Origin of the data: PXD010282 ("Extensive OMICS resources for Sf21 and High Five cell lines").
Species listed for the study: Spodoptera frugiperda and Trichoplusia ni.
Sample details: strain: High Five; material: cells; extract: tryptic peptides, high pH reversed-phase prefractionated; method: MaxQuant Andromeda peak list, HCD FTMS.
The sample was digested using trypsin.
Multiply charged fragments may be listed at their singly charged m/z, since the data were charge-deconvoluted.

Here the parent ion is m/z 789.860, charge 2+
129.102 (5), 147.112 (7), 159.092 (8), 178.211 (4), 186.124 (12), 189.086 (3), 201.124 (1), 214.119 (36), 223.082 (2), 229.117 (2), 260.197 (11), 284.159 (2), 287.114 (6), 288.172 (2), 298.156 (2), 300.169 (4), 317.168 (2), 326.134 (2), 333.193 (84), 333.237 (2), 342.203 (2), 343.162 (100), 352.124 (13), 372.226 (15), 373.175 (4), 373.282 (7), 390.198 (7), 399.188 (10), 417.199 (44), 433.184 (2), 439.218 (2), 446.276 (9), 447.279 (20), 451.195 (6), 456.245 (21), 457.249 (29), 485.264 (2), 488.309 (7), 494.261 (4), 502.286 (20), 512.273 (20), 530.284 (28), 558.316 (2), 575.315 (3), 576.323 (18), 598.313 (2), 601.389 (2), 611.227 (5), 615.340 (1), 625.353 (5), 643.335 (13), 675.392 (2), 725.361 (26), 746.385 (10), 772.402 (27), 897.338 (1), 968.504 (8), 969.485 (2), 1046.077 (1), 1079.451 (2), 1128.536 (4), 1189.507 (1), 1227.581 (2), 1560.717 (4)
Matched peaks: 372.226 y4+ | 352.124 b3+ | 159.092 Imm-W | 968.504 y9+ | 147.112 y1+ | 451.195 b4+ | 129.102 y1-H2O+ | 611.227 b5+ | 1128.536 y10+ | 1079.451 b9+ | 433.184 b4-H2O+ | 1227.581 y11+ | 223.082 b2+ | 1189.507 b10-H2O+ | 201.124 y2-NH3+
Leading candidate: [+27.9949]-HGEVC[+57.0215]PANWQPGAK 0.40; alternatively another sequence or form 0.60